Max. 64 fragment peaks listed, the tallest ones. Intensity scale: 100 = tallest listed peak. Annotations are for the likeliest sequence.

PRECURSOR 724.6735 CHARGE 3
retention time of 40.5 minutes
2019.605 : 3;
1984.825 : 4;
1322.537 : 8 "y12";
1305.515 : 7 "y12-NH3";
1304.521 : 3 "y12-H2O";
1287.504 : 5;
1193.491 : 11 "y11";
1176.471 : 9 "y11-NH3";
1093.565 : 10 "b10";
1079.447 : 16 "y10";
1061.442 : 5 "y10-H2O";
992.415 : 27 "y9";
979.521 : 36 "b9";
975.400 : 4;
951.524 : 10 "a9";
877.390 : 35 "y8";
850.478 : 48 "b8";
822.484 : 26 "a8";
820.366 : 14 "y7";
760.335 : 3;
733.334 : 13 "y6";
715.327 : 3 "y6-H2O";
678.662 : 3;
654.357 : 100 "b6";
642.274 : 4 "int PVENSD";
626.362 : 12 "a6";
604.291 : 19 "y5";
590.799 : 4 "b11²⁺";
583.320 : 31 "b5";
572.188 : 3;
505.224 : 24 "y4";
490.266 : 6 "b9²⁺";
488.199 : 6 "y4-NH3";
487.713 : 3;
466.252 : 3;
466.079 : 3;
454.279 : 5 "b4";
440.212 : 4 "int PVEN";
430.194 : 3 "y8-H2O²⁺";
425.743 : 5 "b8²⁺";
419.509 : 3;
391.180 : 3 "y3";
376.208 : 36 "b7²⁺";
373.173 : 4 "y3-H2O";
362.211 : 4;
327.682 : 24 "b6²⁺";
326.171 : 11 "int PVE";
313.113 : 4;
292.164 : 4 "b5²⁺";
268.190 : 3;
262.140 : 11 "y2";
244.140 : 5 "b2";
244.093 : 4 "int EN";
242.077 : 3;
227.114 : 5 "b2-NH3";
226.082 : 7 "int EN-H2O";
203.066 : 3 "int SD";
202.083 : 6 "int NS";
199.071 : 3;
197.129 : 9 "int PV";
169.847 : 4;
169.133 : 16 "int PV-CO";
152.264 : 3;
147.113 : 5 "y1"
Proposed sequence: SRPIEAPVENSDGSEVNEDK (near certain)
PTMs: none | Monoisotopic mass: 2170.9978 Da | Mass error: +0.4 ppm | Source protein: Zinc finger protein 184-like isoform X1 (LOC113505628, A0A7E5WUK3) | Neutral mass: 2170.999 Da | Order not fixed by the main ion series: S1-R2, P3-I4

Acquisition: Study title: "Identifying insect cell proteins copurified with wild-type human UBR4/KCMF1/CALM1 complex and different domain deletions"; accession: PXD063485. Taxon: Trichoplusia ni. Sample conditions: strain: High Five cells; material: purified recombinant human UBR4/KCMF1/CALM1 complex with copurified insect proteins; extract: HisTrap affinity and size-exclusion purification. Protein digestion was performed with trypsin. Run on Orbitrap Exploris 480, fragmented with HCD.